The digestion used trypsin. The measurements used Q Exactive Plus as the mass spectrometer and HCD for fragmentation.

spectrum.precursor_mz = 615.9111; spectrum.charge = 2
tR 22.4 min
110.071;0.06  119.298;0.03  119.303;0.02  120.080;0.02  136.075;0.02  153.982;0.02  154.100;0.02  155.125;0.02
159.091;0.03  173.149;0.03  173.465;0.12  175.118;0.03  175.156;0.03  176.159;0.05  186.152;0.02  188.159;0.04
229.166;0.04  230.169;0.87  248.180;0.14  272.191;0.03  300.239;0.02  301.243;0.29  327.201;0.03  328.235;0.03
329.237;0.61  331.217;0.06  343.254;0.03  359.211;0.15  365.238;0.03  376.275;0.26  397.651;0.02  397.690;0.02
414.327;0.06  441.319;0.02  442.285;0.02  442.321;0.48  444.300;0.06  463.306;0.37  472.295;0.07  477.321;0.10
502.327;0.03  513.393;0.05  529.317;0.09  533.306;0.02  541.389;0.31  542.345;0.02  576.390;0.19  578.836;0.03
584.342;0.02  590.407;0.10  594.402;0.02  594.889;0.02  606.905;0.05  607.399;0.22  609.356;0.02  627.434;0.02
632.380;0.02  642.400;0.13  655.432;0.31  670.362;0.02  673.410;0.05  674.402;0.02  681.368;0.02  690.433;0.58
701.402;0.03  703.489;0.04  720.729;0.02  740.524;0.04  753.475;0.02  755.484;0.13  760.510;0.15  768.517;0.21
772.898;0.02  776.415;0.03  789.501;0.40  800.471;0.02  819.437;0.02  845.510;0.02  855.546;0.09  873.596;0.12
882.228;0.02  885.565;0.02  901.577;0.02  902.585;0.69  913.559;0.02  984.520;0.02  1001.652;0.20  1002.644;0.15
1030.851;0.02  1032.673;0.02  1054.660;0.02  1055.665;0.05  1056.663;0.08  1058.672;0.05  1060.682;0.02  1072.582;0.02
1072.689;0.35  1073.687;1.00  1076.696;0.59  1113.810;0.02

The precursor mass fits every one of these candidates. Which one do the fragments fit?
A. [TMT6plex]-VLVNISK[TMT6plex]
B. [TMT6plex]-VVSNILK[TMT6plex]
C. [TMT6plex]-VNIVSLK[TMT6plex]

A fits best. Matched b and y ion counts: 12 for A, 4 for B and 6 for C.

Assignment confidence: high, 99%
Labelled peaks: intact tag at 230.169, a1 at 301.243, int(LVN) at 327.201, b1 at 329.237, y1 at 376.275, a2 at 414.327, b2 at 442.321, y2 at 463.306, a3 at 513.393, b3 at 541.389, y3 at 576.390, precursor-H2O^2 at 606.905, precursor-NH3^2 at 607.399, a4 at 627.434, b4 at 655.432, y4-NH3 at 673.410, y4 at 690.433, a5 at 740.524, b5 at 768.517, y5 at 789.501, b6 at 855.546, y6-NH3 at 885.565, y6 at 902.585